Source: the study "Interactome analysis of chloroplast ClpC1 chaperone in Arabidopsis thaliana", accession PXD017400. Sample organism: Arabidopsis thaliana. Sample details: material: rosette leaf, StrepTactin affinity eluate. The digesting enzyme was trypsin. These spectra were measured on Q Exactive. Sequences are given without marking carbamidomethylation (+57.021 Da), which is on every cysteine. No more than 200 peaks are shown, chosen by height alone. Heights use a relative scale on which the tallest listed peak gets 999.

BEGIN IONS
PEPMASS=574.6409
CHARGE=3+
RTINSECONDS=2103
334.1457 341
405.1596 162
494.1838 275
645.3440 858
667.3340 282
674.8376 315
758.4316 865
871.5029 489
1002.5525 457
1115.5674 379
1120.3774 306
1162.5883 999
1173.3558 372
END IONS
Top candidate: LLFWCMLLGHYLR
P(correct): 0.99
Mods: only the fixed ones
Theoretical neutral mass: 1720.8946 Da
Precursor mass error: +3.7 ppm
Share of listed intensity explained: 72%
Bonds covered: 6 of 12
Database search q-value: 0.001
Fragment annotation: 405.1596 = int. CML | 494.1838 = int. FWC | 645.3440 = y_5 | 674.8376 = y_10++ | 758.4316 = y_6 | 871.5029 = y_7 | 1002.5525 = y_8 | 1162.5883 = y_9